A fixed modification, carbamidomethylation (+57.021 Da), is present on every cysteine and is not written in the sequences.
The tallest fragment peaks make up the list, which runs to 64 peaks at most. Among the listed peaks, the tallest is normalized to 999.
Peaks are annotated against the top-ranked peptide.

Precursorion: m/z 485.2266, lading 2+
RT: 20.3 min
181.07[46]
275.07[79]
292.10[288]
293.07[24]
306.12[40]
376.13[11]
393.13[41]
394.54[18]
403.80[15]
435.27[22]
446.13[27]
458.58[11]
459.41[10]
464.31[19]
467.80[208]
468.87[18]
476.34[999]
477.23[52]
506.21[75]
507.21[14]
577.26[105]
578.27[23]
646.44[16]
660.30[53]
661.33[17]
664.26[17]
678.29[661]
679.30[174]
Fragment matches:
275.07 b2-NH3
292.10 b2
306.12 y2
376.13 b3-NH3
393.13 b3
435.27 y3
446.13 b4-H2O
476.34 precursor-H2O++
506.21 y4
577.26 y5
578.27 y5 13C
660.30 y6-H2O
664.26 b6
678.29 y6
679.30 y6 13C
What it could be:
1. YQTAAEMR - 99%
Modified residues: none
Molecular formula: C40H64N12O14S
Calculated monoisotopic mass: 968.4386 Da
Precursor error: +0.1 ppm
Taxon: Mycobacterium tuberculosis
Residues the ladder does not order: Y1-Q2, M7-R8

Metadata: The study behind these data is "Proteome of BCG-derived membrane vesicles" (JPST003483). The sample was obtained from Mycobacterium tuberculosis variant bovis BCG. The sample: strain: BCG; material: membrane vesicles; extract: SDS-PAGE in-gel tryptic digest. Cleavage enzyme: trypsin. Run on LTQ Orbitrap Velos Pro. MS2 resolution: low (0.5 m/z tolerance).